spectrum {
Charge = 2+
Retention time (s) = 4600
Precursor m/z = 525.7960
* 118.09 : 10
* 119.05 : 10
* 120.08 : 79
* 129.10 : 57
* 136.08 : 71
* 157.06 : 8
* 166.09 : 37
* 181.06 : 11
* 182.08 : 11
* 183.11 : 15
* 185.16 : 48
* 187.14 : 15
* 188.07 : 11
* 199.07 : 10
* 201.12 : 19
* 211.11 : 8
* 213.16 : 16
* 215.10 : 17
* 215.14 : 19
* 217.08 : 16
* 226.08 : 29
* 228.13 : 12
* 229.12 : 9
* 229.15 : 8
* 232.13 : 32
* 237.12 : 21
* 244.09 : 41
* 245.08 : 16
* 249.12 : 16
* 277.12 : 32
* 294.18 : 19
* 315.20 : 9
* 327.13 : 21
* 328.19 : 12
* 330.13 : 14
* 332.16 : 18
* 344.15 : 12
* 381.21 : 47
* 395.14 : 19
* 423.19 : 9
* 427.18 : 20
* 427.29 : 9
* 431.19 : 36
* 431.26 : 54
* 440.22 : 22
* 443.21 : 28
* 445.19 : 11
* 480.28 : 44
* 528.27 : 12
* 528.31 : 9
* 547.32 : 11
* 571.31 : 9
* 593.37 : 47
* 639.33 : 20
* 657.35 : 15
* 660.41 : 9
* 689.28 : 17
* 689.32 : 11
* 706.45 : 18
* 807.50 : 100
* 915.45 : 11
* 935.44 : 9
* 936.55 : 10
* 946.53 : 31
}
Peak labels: 120.08 (immonium F); 166.09 (y1); 226.08 (b2-H2O); 232.13 (y4-NH3++); 244.09 (b2); 294.18 (y2); 315.20 (internal VSK); 327.13 (b3-H2O); 381.21 (y3); 427.29 (internal TLIV); 440.22 (b4-H2O); 480.28 (y4); 571.31 (b5); 593.37 (y5); 706.45 (y6); 807.50 (y7); 936.55 (y8)
Leading candidate: NETLIVSKF (very high)
PTMs: none | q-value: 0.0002 | Protein match: Methylosome protein WDR77 (WDR77, Q9BQA1) | Organism: Homo sapiens | Measured neutral mass: 1049.577 Da

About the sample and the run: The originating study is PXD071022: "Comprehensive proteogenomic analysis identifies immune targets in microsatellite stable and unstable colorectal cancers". The sample was obtained from Homo sapiens. Sample details: material: primary tumor tissue (large intestine); clinical group: colorectal adenocarcinoma; extract: HLA class I peptides (W6/32 immunoprecipitation). No protease was added before measurement. Mass spectrometer used: Orbitrap Ascend.